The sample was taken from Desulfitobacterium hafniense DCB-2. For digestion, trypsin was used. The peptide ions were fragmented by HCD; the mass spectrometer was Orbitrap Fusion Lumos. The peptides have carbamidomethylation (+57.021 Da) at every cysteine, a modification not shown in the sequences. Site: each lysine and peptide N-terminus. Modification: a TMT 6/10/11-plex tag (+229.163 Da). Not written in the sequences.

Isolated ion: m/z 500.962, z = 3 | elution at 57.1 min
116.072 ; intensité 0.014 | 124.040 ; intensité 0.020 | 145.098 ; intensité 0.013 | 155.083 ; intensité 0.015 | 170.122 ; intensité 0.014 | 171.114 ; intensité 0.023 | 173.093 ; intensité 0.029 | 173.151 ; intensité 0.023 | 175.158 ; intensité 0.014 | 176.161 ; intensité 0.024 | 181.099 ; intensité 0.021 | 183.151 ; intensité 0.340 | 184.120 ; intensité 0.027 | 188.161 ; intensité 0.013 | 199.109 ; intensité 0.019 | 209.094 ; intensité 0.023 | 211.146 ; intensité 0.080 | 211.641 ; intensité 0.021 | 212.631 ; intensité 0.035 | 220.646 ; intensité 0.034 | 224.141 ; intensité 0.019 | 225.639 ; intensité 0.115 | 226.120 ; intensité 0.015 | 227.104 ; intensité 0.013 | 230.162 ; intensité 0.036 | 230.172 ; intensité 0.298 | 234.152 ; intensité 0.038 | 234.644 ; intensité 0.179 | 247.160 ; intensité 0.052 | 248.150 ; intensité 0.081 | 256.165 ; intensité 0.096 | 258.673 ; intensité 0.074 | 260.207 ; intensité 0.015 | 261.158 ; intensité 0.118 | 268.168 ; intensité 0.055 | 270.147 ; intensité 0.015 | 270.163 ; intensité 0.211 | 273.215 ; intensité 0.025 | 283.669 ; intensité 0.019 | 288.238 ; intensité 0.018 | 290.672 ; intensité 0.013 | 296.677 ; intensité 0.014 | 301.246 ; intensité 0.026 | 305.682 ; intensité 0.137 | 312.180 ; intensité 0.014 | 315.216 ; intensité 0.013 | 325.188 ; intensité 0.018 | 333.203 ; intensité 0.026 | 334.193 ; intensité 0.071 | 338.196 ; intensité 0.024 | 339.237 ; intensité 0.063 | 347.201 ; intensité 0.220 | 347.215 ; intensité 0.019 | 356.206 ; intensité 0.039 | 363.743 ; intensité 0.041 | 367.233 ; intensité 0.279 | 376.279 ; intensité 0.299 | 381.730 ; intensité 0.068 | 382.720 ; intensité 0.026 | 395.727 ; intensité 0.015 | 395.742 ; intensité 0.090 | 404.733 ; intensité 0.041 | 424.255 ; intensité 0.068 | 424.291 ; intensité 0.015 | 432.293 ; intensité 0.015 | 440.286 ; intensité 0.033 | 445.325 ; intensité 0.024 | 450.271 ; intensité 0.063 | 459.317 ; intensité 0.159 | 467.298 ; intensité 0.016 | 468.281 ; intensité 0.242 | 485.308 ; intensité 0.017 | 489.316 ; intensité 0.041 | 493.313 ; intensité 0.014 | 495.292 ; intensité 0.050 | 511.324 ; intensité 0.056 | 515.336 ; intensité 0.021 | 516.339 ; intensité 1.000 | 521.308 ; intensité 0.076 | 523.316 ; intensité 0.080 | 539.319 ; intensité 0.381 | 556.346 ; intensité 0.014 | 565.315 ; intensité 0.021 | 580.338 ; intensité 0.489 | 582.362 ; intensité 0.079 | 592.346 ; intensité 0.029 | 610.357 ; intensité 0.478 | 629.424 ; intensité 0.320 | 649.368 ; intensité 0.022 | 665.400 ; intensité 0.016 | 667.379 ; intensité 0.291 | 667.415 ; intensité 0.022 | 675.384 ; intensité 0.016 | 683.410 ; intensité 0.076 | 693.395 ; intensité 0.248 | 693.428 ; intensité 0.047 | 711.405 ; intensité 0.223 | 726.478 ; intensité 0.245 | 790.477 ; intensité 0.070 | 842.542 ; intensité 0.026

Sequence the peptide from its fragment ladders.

Neutral mass 1499.864 Da (precursor m/z 500.962, 3+).

Start at 19.018 (water plus a proton) and follow the y series from the C-terminus:
y1 376.279: +357.261 = K(+229.16)
y2 523.316: +147.037 = M(+15.99)
y3 580.338: +57.022 = G
y4 693.428: +113.090 = L/I
y5 790.477: +97.049 = P
Delta mass, final y ion to intact peptide (MH+): 710.39 = a gap, left open

b ladder, read from the N-terminal end, beginning with a proton (1.007):
b1 367.233: +366.226 = H with the terminal +229.16
b2 468.281: +101.048 = T
b3 539.319: +71.038 = A
b4 610.357: +71.038 = A
b5 711.405: +101.048 = T

We match the spectrum to HTAATPLGM[Oxidation]K, calculated mass 1499.854 Da. Note that the steps do not separate L from I.

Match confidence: confident
Peak labels: y3-CH4SO = 516.339 | y3 = 580.338 | b4 = 610.357 | b3 = 539.319 | PL-CO internal = 183.151 | y4-CH4SO = 629.424 | y1 = 376.279 | tag ion = 230.172 | b1 = 367.233 | b5-H2O = 693.395 | y5-CH4SO = 726.478 | b2 = 468.281 | b5 = 711.405 | b5-H2O++ = 347.201 | b3++ = 270.163 | b2++ = 234.644 | y2-CH4SO = 459.317 | b4++ = 305.682 | b3-H2O++ = 261.158 | b2-H2O++ = 225.639 | y5++ = 395.742 | PL internal = 211.146 | y2 = 523.316 | a4 = 582.362 | b3-H2O = 521.308 | a5 = 683.410 | y3-CH4SO++ = 258.673 | y5 = 790.477 | a1 = 339.237 | b2-H2O = 450.271 | a3 = 511.324 | PLG internal = 268.168 | parent-NH3+++ = 495.292 | y4 = 693.428 | y5-CH4SO++ = 363.743 | b6++ = 404.733 | b5++ = 356.206 | a2 = 440.286 | b4-H2O = 592.346 | TA internal = 173.093 | b1++ = 184.120 | LG internal = 171.114 | TP-H2O internal = 181.099 | y4++ = 347.215 | TP internal = 199.109 | TA-H2O internal = 155.083 | b6-H2O++ = 395.727 | ATP internal = 270.147 | b4-H2O++ = 296.677 | y3++ = 290.672 | TA-CO internal = 145.098 | y4-CH4SO++ = 315.216